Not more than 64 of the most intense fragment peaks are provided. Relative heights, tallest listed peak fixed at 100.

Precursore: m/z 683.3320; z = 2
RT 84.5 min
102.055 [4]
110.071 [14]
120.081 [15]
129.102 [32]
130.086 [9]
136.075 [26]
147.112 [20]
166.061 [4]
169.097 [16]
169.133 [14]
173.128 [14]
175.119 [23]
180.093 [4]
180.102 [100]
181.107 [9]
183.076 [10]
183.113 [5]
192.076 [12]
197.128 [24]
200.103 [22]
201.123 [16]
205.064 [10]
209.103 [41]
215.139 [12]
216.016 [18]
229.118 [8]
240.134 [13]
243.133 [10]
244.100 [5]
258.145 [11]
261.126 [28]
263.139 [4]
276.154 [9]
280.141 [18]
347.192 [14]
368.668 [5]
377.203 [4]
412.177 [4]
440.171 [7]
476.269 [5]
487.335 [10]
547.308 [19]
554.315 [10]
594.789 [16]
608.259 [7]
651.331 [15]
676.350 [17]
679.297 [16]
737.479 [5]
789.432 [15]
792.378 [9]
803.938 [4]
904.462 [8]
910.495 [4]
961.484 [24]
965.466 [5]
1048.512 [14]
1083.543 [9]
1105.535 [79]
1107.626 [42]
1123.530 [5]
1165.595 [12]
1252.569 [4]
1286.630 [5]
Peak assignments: Imm-E 102.055 | y1-H2O 129.102 | y1-NH3 130.086 | y1 147.112 | b2-CH4SO 197.128 | y2-H2O 258.145 | b2 261.126 | y2 276.154 | y3 347.192 | y5 547.308 | precursor-CH4SO²⁺ 651.331 | y6 676.350 | y7 789.432 | y8 904.462 | y9 961.484 | y10 1048.512 | y11 1105.535 | y12 1252.569
Proposed sequence: LM[Oxidation]GSGDLESLAEK
Reliability: 99%
Other candidates: none
Modified residues: oxidation on M2; Formula: C56H96N14O23S; Monoisotopic mass: 1364.6493 Da; Bond coverage: 11 of 12; Observed mass: 1364.649 Da; Residues whose order the peaks leave open: S9-L10

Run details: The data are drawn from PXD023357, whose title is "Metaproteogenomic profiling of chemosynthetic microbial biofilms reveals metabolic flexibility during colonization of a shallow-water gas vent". Sample conditions: organism: microbial mat metagenome (Epsilon- and Gammaproteobacteria); material: filamentous microbial biofilm; setting: shallow-water marine gas vent, about 3 m depth; extract: total protein, Laemmli buffer and urea, in-gel trypsin digest; method: label-free nanoLC-MS/MS, C18, Q Exactive HF, data-dependent acquisition. Proteins were subjected to digestion with trypsin.